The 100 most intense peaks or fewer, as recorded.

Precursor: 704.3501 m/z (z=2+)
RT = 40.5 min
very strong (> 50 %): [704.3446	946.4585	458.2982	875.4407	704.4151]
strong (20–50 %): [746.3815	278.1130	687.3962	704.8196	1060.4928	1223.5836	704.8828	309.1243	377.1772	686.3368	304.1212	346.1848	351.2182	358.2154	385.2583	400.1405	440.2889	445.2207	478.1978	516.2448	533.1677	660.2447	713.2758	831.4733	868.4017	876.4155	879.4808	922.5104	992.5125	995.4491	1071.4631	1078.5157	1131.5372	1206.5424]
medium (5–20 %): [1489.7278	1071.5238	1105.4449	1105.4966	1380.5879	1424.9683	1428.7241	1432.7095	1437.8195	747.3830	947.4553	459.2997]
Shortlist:
* ALYNAEC[Carbamidomethyl]QPTIK (confidence 99%)
Modifications: carbamidomethylation on C7; Formula: C61H98N16O20S; Calculated mass: 1406.6864 Da; Error: -0.5 ppm; Backbone bonds with an ion: 6 of 11; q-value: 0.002; Order not shown by the fragments: A1-L2, C7-Q8, P9-K12
Peak identities:
y4 458.30
y6 +C[Carbamidomethyl]Q 746.38
y7 +E 875.44
y8 +A 946.46
y9 +N 1060.49
y10 +Y 1223.58
y4-H2O 440.29
y10-NH3 1206.54
b5-NH3 516.24
p^2 704.34
y4 isotope 459.30
y6 isotope 747.38
y8 isotope 947.46

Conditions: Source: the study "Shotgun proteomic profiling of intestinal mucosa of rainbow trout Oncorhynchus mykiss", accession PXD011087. Sample organism: Oncorhynchus mykiss. Protease used: trypsin. MS/MS acquired on TripleTOF 5600.